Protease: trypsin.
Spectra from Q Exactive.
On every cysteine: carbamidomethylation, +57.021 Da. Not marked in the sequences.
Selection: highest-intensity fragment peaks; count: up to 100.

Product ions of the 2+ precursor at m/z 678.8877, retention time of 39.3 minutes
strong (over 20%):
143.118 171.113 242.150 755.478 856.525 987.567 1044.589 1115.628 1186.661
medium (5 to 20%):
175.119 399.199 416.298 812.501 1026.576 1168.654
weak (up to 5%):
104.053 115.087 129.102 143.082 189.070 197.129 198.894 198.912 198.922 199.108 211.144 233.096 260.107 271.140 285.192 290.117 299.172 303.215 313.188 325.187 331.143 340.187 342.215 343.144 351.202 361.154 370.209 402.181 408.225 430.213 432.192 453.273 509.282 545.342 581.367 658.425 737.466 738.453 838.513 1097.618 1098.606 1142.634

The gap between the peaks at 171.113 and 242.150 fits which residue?
Gap of 71.037 observed, consistent with residue mass 71.037 for alanine (A).

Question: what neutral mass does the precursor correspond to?
Evaluating 2 × (m/z − 1.00728) gives 1355.761 Da.

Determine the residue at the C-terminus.
That is arginine (R).

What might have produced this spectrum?
AVAAGMTPLELKR, 99%

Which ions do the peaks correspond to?
imm(M)	104.053
internal AA-CO	115.087
internal AA	143.082
a2	143.118
b2	171.113
y1	175.119
internal GM	189.070
internal TP	199.108
internal PL	211.144
internal MT	233.096
b3	242.150
internal AGM	260.107
a4	285.192
internal GMT	290.117
internal VAAG	299.172
y2	303.215
b4	313.188
internal AAGM	331.143
internal PLE	340.187
a5	342.215
internal AGMT	361.154
b5	370.209
y3	416.298
internal PLEL	453.273
y4	545.342
internal PLELK	581.367
y5	658.425
y6-H2O	737.466
y6-NH3	738.453
y6	755.478
y7-H2O	838.513
y7	856.525
y8	987.567
y9-H2O	1026.576
y9	1044.589
y10-H2O	1097.618
y10-NH3	1098.606
y10	1115.628
y11-H2O	1168.654
y11	1186.661

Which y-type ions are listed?
y1, y2, y3, y4, y5, y6, y7, y8, y9, y10 and y11.

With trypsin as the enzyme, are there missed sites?
The count is 1, after K12.

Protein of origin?
Chaperonin GroEL (groL, A0A0B7GQ81, Treponema phagedenis), residues 105 to 117; it is shared, with other genes numbering 2.

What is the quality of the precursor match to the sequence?
Expected m/z 678.8870; deviation +1.0 ppm.